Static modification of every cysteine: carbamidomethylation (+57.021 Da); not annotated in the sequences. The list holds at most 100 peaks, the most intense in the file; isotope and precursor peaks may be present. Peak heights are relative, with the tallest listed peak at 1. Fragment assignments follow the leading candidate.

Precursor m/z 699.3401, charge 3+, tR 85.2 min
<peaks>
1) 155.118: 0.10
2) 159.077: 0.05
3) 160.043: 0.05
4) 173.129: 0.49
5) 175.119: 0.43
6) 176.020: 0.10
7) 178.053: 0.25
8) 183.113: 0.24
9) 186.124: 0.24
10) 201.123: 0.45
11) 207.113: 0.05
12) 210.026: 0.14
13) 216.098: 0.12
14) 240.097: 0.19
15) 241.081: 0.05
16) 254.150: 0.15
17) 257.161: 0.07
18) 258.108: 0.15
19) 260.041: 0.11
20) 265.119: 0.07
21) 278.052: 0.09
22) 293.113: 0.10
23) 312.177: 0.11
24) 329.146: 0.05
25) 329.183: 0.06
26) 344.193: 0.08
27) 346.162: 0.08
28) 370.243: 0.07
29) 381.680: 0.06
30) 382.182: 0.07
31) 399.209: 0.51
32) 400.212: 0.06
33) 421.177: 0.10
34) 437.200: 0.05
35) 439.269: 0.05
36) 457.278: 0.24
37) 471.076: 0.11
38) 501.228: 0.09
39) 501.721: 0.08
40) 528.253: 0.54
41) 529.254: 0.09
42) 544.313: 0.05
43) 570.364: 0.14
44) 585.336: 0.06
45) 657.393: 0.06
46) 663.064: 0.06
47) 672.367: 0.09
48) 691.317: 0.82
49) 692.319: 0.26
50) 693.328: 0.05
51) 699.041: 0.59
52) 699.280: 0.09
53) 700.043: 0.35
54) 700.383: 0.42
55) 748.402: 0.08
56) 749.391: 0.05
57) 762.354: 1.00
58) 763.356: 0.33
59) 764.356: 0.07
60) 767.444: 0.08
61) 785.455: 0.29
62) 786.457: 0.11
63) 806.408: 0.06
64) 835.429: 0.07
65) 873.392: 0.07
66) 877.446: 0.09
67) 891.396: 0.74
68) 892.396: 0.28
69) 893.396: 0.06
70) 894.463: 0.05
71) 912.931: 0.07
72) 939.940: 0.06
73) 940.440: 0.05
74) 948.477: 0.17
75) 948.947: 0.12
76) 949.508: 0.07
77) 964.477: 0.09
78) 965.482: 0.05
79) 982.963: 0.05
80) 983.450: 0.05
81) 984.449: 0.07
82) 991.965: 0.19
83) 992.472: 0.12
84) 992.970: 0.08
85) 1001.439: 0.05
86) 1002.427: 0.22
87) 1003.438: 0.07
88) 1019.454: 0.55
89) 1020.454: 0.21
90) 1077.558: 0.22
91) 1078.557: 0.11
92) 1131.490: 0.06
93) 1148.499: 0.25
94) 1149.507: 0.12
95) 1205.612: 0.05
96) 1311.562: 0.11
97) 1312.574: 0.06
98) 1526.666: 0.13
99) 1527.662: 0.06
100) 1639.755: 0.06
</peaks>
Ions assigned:
175.119	y1 +R
312.177	y2 +H
399.209	y3 +S
528.253	y4 +E
691.317	y5 +Y
346.162	y5++
762.354	y6 +A
381.680	y6++
891.396	y7 +E
1019.454	y8 +Q
1148.499	y9 +E
1311.562	y10 +Y
1526.666	y12 +SQ
912.931	y15++ +GKL
991.965	y17++ +SA
201.123	b2 +LS
329.183	b4 +AG
457.278	b5 +K
570.364	b6 +L
657.393	b7 +S
785.455	b8 +Q
1077.558	b10 +YE
1205.612	b11 +Q
382.182	y3-NH3
873.392	y7-H2O
437.200	y7-H2O++
1001.439	y8-H2O
1002.427	y8-NH3
501.228	y8-H2O++
501.721	y8-NH3++
939.940	y16-NH3++
982.963	y17-H2O++
983.450	y17-NH3++
183.113	b2-H2O
254.150	b3-H2O
439.269	b5-H2O
767.444	b8-H2O
173.129	a2
159.077	internal SA
186.124	internal GK
216.098	internal SQ
240.097	internal EQ-H2O
257.161	internal AGK
258.108	internal EQ
265.119	internal YE-CO
293.113	internal YE
329.146	internal QEA
344.193	internal SAGK
370.243	internal AGKL
400.212	y3 isotope
529.254	y4 isotope
692.319	y5 isotope
693.328	y5 2nd isotope
763.356	y6 isotope
764.356	y6 2nd isotope
786.457	b8 isotope
892.396	y7 isotope
893.396	y7 2nd isotope
940.440	y16-NH3++ isotope
992.472	y17++ isotope
992.970	y17++ 2nd isotope
1003.438	y8-NH3 isotope
1020.454	y8 isotope
1078.557	b10 isotope
1149.507	y9 isotope
1312.574	y10 isotope
1527.662	y12 isotope
ID: LSAGKLSQYEQEAYESHR [almost certain, 99%]
Modified residues: none
Chemical formula: C90H138N26O32
Share of listed intensity explained: 75%
Bond coverage: 17 of 17
Species: Leishmania tarentolae
Peptide ends: one end was not made by the enzyme
Residues whose order the peaks leave open: none

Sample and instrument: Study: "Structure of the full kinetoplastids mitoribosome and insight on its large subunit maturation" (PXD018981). The study's record names Leishmania tarentolae and Trypanosoma cruzi cruzi. Enzyme used for proteolysis: trypsin. The spectra come from Q Exactive, and fragmentation was by HCD.